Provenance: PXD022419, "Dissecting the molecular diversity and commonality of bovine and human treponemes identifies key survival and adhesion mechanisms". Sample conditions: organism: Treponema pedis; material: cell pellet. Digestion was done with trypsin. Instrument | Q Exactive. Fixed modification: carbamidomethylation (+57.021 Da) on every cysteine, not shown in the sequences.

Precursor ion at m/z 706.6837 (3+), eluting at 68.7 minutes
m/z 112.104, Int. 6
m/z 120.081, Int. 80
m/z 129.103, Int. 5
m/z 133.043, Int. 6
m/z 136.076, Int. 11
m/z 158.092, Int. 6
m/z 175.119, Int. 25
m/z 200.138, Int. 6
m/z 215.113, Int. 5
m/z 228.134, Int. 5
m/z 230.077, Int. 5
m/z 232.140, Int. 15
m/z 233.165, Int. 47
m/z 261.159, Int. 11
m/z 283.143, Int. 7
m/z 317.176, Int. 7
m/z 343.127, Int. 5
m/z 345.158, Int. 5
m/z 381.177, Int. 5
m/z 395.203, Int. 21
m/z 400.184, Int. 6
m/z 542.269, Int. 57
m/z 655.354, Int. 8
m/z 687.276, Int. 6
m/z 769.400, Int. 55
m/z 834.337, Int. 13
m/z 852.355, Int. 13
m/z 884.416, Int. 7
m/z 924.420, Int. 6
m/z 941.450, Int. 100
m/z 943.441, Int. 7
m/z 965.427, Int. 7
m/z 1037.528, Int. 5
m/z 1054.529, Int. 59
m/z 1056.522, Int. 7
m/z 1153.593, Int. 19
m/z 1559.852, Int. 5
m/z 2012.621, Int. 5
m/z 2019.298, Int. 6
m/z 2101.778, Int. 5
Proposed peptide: FIGTDSCALVLGDNIFYGR, probability 99%
Mods: only the fixed ones
Elemental formula: C95H144N24O29S
Calculated mass: 2117.0252 Da
Bonds covered: 12 of 18
Protein: Glucose-1-phosphate thymidylyltransferase (rfbA, S6A2J2)
Position in protein: 96-114
Measured neutral mass: 2117.029 Da
Residues the ladder does not order: F1-I2, G3-A8
Peak identities:
120.081: imm(F)
133.043: imm(C(cam))
136.076: imm(Y)
158.092: y1-NH3+
175.119: y1+
200.138: internal NI-CO
215.113: y2-NH3+
228.134: internal NI
230.077: internal DN
232.140: y2+
233.165: a2+
261.159: b2+
345.158: internal CAL
395.203: y3+
400.184: internal LGDN
542.269: y4+
655.354: y5+
769.400: y6+
834.337: b8-H2O+
852.355: b8+
884.416: y7+
924.420: y8-NH3+
941.450: y8+
965.427: b9+
1054.529: y9+
1153.593: y10+